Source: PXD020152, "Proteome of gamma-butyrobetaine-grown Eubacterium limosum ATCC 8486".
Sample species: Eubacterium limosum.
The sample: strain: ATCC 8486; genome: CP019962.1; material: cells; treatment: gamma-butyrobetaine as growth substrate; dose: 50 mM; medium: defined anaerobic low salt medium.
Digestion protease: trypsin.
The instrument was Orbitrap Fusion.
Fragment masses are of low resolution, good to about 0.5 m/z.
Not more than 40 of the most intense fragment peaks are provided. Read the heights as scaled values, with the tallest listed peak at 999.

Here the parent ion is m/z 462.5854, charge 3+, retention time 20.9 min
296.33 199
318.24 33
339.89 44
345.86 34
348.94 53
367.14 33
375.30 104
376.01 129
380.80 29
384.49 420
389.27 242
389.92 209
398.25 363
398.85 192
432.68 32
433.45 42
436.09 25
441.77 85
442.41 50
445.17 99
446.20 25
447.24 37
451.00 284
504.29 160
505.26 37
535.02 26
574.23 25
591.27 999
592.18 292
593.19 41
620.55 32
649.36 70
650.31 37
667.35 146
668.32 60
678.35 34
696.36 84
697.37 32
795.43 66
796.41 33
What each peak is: 296.33 = y6++ or b6-H2O++, 318.24 = y3+, 345.86 = y7++, 389.27 = y8++ or b8-H2O++, 398.25 = b8++, 441.77 = b9++, 447.24 = y4+, 504.29 = y5+, 505.26 = y5+ iso1, 574.23 = y6-NH3+, 591.27 = y6+, 592.18 = y6+ iso1, 678.35 = b7-H2O+, 696.36 = b7+, 697.37 = b7+ iso1, 795.43 = b8+, 796.41 = b8+ iso1
Peptide call: KPGLVNSVSGEGNK (prob. 99%)
Error: +2.4 ppm
Bond coverage: 5 of 13
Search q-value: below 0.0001
Observed mass: 1384.734 Da
Order not fixed by the main ion series: K1-S7, G12-K14